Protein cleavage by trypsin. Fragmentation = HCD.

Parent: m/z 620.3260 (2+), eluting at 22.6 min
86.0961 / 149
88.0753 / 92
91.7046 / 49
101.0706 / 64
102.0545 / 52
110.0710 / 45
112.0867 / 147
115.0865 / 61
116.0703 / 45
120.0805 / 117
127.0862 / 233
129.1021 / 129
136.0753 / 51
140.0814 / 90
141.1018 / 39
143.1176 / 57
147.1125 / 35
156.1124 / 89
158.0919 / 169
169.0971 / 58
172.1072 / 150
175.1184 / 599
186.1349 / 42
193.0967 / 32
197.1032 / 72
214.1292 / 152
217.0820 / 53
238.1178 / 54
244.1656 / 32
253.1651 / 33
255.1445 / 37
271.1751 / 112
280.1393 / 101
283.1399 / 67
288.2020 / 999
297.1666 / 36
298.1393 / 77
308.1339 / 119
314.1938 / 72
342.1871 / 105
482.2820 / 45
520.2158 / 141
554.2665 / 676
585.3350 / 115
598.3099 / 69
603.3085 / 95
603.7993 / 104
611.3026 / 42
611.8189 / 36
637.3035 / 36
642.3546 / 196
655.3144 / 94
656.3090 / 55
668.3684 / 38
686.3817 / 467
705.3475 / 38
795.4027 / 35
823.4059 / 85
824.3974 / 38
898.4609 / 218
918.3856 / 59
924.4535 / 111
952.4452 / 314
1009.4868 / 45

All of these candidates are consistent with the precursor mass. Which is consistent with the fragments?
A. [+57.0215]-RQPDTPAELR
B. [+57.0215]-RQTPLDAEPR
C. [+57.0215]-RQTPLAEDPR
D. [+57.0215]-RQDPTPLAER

Answer: A
Matched b and y ions per candidate: 11 for A, 4 for B, 4 for C and 8 for D.

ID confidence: probable, 85%
Peaks accounted for: {"288.20": "y2", "554.27": "b4", "175.12": "y1", "686.38": "y6", "952.45": "b8", "898.46": "y8", "158.09": "y1-NH3", "214.13": "b1", "86.10": "imm(L/I)", "112.09": "imm(R-NH3)", "585.34": "y5", "271.18": "y2-NH3", "924.45": "a8", "342.19": "b2", "655.31": "b5", "823.41": "b7", "298.14": "PAE internal", "314.19": "a2", "101.07": "imm(Q)", "169.10": "PA internal", "217.08": "DT internal", "102.05": "imm(E)", "1009.49": "y9-NH3", "186.13": "a1", "141.10": "PA-CO internal", "668.37": "y6-H2O", "637.30": "b5-H2O"}